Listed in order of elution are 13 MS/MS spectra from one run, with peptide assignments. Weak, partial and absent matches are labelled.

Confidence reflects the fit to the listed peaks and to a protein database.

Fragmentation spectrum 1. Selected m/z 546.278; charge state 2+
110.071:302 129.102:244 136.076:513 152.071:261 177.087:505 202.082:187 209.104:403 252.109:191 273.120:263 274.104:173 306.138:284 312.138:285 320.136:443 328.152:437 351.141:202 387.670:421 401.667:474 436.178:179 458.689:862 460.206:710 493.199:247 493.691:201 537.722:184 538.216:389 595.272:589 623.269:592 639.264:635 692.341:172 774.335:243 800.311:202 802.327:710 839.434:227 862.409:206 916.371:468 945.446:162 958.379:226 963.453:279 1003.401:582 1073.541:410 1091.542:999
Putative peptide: KTTAAHTQSF - strong, 90%
Elemental formula: C47H74N14O16 | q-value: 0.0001 | Protein match: MAX gene-associated protein (MGA, Q8IWI9) | Species: Homo sapiens | Measured neutral mass: 1090.541 Da
Fragment matches:
110.071: H immonium
839.434: b8
862.409: y8
945.446: y9-H2O
963.453: y9
1091.542: precursor

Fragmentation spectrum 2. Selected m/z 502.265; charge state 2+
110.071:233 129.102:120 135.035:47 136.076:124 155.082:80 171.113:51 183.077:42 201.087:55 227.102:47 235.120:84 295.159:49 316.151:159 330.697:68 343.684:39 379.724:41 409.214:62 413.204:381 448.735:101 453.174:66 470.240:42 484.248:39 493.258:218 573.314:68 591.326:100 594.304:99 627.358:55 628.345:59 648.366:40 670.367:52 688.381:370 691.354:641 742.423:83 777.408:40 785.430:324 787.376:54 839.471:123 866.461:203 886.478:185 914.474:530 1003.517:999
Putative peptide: HPKEVPPEA - very strong, 99%
Elemental formula: C45H70N12O14 | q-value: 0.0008 | Protein match: CCR4-NOT transcription complex subunit 10 (CNOT10, Q9H9A5) | Species: Homo sapiens | Measured neutral mass: 1002.515 Da
Fragment matches:
110.071: H immonium
201.087: y2-H2O
227.102: internal PE
235.120: b2
316.151: y3
413.204: y4
448.735: b8-H2O++
493.258: precursor-H2O++
573.314: b5-H2O
591.326: b5
670.367: b6-H2O
688.381: b6
785.430: b7
866.461: y8
886.478: a8
914.474: b8
1003.517: precursor

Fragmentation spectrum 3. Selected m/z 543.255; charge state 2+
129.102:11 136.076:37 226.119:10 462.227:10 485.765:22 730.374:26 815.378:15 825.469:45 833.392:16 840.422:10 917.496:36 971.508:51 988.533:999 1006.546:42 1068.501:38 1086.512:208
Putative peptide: HPSQPQGTYA - weak, 60%
Measured neutral mass: 1084.495 Da
Fragment matches:
136.076: Y immonium
815.378: b8-H2O
833.392: b8

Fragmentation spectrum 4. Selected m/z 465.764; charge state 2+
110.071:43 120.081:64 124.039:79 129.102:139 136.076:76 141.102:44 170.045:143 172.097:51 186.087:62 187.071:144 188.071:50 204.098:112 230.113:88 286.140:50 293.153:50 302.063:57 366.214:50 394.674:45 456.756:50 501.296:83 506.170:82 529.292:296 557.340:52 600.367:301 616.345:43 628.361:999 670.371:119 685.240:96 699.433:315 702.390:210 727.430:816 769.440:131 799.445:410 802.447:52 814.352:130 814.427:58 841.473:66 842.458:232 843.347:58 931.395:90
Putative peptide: MARAVVVNA - very strong, 99%
Elemental formula: C39H71N13O11S | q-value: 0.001 | Protein match: Mitochondrial 2-oxoglutarate/malate carrier protein (SLC25A11, Q02978) | Species: Homo sapiens | Measured neutral mass: 929.513 Da
Fragment matches:
186.087: y2-H2O
187.071: y2-NH3
204.098: y2
286.140: y3-NH3
456.756: precursor-H2O++
501.296: a5
529.292: b5
600.367: a6
628.361: b6
699.433: a7
727.430: b7
841.473: b8

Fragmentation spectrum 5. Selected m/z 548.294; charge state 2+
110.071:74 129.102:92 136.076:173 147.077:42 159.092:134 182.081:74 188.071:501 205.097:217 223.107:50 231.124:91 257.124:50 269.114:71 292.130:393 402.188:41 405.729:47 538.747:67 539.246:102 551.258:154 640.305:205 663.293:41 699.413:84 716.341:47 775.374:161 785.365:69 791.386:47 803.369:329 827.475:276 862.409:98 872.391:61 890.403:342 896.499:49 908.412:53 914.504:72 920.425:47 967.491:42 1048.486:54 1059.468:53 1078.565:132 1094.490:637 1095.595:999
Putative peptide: KSRDVLQSY - strong, 90%
Elemental formula: C47H78N14O16 | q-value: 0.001 | Protein match: Short transient receptor potential channel 4-associated protein (TRPC4AP, Q8TEL6) | Species: Homo sapiens | Measured neutral mass: 1094.573 Da
Fragment matches:
136.076: Y immonium
182.081: y1
269.114: y2
405.729: b7-NH3++
699.413: b6
827.475: b7
896.499: b8-H2O
914.504: b8
967.491: y8
Likely also present: SSEKHAYSW (2+), giving y1 205.097, y2 292.130, b6 640.305, y5 663.293, y6 791.386, b7 803.369, b8 890.403, y7 920.425

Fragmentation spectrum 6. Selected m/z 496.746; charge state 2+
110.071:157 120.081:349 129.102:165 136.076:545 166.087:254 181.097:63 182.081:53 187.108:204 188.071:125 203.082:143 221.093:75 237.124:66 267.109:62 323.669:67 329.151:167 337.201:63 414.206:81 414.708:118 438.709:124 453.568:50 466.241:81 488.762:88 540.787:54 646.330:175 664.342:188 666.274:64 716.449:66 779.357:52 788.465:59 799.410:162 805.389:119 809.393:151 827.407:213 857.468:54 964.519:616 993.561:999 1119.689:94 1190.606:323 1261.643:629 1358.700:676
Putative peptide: KAHEPTYF - very strong, 99%
Elemental formula: C47H65N11O13 | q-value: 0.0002 | Protein match: Filamin-A (FLNA, P21333) | Species: Homo sapiens | Measured neutral mass: 991.477 Da
Fragment matches:
110.071: H immonium
120.081: F immonium
136.076: Y immonium
166.087: y1
323.669: b6-H2O++
329.151: y2
337.201: b3
414.206: b7++
466.241: b4
646.330: b6-H2O
664.342: b6
799.410: a7
809.393: b7-H2O
827.407: b7

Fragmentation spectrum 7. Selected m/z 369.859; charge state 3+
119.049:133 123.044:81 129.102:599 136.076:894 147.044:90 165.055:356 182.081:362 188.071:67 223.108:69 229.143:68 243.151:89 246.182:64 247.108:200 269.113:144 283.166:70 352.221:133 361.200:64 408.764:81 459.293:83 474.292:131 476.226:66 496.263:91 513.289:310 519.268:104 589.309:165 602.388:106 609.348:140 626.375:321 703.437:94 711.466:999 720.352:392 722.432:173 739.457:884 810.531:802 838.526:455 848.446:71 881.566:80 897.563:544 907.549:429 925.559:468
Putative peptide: ASTKMLDRW - strong, 90%
Elemental formula: C48H78N14O14S | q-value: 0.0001 | Measured neutral mass: 1106.555 Da
Fragment matches:
361.200: y2
476.226: y3
589.309: y4
720.352: y5
848.446: y6
Likely also present: RARELLVSY (3+), giving y1 182.081, y2 269.113, b4 513.289, b5 626.375, b6 739.457, b7 838.526, b8 925.559

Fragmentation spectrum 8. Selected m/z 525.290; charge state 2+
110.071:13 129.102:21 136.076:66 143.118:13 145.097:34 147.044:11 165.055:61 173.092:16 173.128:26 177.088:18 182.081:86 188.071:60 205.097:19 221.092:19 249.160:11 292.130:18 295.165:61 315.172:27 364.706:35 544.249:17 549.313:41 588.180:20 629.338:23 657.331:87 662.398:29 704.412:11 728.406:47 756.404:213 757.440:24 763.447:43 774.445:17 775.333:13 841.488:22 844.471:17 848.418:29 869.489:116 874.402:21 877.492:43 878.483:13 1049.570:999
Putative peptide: TANTIQRVF - strong, 90%
Elemental formula: C46H76N14O14 | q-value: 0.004 | Protein match: Leucine-rich repeat serine/threonine-protein kinase 1 (LRRK1, Q38SD2) | Species: Homo sapiens | Measured neutral mass: 1048.565 Da
Fragment matches:
145.097: a2
173.092: b2
549.313: y4
662.398: y5
763.447: y6
877.492: y7
1049.570: precursor

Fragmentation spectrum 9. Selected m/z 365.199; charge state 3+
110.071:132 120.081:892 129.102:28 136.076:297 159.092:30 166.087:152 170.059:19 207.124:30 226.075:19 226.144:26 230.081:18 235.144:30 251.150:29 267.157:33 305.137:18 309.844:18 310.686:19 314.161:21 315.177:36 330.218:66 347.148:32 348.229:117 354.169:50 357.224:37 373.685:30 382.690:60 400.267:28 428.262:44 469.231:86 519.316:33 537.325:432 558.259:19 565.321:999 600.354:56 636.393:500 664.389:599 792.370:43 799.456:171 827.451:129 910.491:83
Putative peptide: GTRIHVYTF - very strong, 99%
Elemental formula: C51H76N14O13 | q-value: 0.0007 | Protein match: Nucleoside diphosphate phosphatase ENTPD5 (ENTPD5, O75356) | Species: Homo sapiens | Measured neutral mass: 1092.575 Da
Fragment matches:
110.071: H immonium
120.081: F immonium
136.076: Y immonium
166.087: y1
251.150: internal IH
315.177: b3
400.267: a4
428.262: b4
537.325: a5
565.321: b5
636.393: a6
664.389: b6
799.456: a7
827.451: b7
910.491: b8-H2O

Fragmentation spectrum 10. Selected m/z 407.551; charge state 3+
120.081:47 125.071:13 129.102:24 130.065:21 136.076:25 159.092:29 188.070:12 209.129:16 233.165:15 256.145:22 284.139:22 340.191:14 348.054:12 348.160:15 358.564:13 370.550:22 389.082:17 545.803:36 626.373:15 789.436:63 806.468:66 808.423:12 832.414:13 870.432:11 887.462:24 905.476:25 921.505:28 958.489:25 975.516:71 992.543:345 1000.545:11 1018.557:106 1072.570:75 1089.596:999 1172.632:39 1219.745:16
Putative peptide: MPWYQRRIA - strong, 90%
Elemental formula: C56H85N17O12S | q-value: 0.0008 | Protein match: Regulator of microtubule dynamics protein 1 (RMDN1, Q96DB5) | Species: Homo sapiens | Measured neutral mass: 1219.631 Da
Fragment matches:
136.076: Y immonium
159.092: W immonium
256.145: internal PW-CO
284.139: internal PW
626.373: y5-NH3
789.436: y6-NH3
806.468: y6
887.462: internal PWYQRR
975.516: y7-NH3
992.543: y7
1072.570: y8-NH3
1089.596: y8

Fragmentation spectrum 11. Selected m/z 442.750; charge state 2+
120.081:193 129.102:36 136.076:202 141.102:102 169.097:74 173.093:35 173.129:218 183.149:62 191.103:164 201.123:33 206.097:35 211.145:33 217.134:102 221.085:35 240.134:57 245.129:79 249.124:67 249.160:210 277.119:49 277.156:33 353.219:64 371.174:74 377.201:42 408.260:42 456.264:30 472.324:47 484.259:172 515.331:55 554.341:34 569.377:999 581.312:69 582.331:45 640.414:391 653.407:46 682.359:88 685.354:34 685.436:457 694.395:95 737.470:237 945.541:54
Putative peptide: LPAAMPITA - strong, 90%
Elemental formula: C40H69N9O11S | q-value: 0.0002 | Protein match: Nuclear receptor corepressor 2 (NCOR2, Q9Y618) | Species: Homo sapiens | Measured neutral mass: 883.485 Da
Fragment matches:
173.093: y2-H2O
183.149: a2
191.103: y2
211.145: b2
353.219: b4
456.264: a5
484.259: b5
581.312: b6
694.395: b7

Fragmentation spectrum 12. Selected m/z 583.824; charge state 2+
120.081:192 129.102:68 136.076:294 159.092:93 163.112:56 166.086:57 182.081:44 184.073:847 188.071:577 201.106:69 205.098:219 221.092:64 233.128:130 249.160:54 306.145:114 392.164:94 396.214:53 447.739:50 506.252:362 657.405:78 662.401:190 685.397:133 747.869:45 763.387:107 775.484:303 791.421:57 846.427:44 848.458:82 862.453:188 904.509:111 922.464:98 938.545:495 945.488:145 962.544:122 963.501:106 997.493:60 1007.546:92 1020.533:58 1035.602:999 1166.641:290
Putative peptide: MPYLNRFIL - very strong, 99%
Elemental formula: C56H87N13O12S | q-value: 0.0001 | Protein match: Switch-associated protein 70 (SWAP70, Q9UH65) | Species: Homo sapiens | Measured neutral mass: 1165.633 Da
Fragment matches:
120.081: F immonium
136.076: Y immonium
201.106: a2
392.164: b3
662.401: y5
775.484: y6
791.421: internal PYLNRF
922.464: b7
938.545: y7
1035.602: y8
1166.641: precursor

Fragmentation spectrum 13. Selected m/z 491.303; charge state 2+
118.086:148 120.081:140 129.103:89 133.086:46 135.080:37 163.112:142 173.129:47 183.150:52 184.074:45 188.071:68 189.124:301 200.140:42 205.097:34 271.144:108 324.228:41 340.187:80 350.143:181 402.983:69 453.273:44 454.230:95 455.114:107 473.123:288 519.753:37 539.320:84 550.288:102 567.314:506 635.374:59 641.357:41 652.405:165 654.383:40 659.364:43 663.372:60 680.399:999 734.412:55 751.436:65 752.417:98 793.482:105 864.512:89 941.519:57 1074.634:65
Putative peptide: IPIENILAV - very strong, 98%
Elemental formula: C46H80N10O13 | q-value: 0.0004 | Protein match: Ras GTPase-activating protein 3 (RASA3, Q14644) | Species: Homo sapiens | Measured neutral mass: 980.591 Da
Fragment matches:
118.086: y1
183.150: a2
189.124: y2
324.228: b3
340.187: internal PIE
453.273: b4
454.230: internal PIEN
539.320: a5
550.288: b5-NH3
567.314: b5
641.357: y6-NH3
652.405: a6
663.372: b6-NH3
680.399: b6
793.482: b7
864.512: b8

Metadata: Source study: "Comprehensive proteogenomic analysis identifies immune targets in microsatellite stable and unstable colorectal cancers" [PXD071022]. The sample originates from Homo sapiens. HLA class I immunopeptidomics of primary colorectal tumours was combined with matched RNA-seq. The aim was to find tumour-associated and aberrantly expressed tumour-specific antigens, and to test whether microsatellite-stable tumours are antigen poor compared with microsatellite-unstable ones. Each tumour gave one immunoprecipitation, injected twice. The analysis was done without digesting the sample with a protease. Source instrument: Orbitrap Ascend.